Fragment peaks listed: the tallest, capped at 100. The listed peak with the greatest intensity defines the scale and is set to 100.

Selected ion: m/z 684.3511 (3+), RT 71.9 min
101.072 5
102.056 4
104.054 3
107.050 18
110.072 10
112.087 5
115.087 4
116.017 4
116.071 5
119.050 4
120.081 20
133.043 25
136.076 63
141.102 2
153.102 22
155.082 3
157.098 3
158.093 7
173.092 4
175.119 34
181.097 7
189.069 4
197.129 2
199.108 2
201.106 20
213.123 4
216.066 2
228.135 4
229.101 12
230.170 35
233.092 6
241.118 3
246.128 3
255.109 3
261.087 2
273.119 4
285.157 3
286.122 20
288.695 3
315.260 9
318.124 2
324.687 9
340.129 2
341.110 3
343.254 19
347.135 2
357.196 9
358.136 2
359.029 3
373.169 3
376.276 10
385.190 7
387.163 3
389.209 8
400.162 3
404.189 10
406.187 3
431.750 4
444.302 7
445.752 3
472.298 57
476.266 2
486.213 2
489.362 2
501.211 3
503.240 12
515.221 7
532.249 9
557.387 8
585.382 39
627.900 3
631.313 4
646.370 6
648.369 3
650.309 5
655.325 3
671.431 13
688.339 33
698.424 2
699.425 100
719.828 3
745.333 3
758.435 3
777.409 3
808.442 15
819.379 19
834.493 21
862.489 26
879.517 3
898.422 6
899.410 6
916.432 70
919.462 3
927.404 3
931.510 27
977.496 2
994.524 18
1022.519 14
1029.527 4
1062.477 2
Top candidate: (tmt)-LELNYC(cam)IPMGVQGGDR
Match confidence: confident, 99%
Chemical formula: C85[13C]4H144N23[15N]O27S2
Precursor error: +6.6 ppm
Protein: Sorting and assembly machinery component 50 homolog (Samm50, Q8BGH2)
Neutral mass: 2050.031 Da
Residues the ladder does not order: G13-D15
Ions assigned:
imm. Q	101.072
imm. E	102.056
imm. M	104.054
imm. R-NH3	112.087
imm. C(cam)	133.043
imm. Y	136.076
int. GV	157.098
y1-NH3	158.093
y1	175.119
int. MG	189.069
int. PM-CO	201.106
int. LN	228.135
int. PM	229.101
tag ion	230.170
y2-NH3	273.119
int. GVQ	285.157
int. PMG	286.122
a1	315.260
b1	343.254
int. QGGD	358.136
int. PMGV	385.190
y4-NH3	387.163
y4	404.189
a2	444.302
b2	472.298
y5-NH3	515.221
y5	532.249
a3	557.387
b3	585.382
y6	631.313
a4	671.431
y7	688.339
b4	699.425
y8	819.379
a5	834.493
b5	862.489
y9-H2O	898.422
y9-NH3	899.410
y9	916.432
a6	994.524
b6	1022.519
Likely interfering peptide: (tmt)-RFDEILEASDGIMVAR, 3+, precursor 684.37. Ions: y4 476.266, y6 646.370, b3 648.369, b4 777.409, y9 919.462

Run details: This one is from Mus musculus. Proteomics of mouse muscle with chronic mTORC1 stimulation through muscle-specific Tsc1 deletion, with or without PKB/Akt stimulation, compared with controls. The study tests how mTORC1 drives ubiquitin-proteasome system stimulation and muscle atrophy. The digestion used trypsin. Recorded on Q Exactive HF.